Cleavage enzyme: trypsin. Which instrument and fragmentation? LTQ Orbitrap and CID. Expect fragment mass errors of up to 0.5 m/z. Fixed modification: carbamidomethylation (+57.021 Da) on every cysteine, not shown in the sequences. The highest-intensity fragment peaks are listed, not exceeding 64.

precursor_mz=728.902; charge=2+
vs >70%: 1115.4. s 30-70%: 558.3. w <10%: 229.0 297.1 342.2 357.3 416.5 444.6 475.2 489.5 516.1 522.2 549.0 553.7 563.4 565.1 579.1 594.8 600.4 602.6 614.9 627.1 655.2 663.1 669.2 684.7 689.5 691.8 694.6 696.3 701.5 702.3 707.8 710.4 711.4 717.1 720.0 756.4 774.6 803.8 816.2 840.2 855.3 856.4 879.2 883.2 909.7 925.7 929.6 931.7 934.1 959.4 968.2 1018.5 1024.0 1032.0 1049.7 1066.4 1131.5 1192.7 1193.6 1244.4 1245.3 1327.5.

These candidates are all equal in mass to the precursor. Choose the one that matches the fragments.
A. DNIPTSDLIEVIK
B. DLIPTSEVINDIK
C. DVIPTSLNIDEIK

Result: B, DLIPTSEVINDIK.

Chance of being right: 99%
Peak labels: 229.0 b2; 558.3 y10++; 614.9 y11++; 627.1 b6; 720.0 precursor-H2O++; 968.2 b9; 1115.4 y10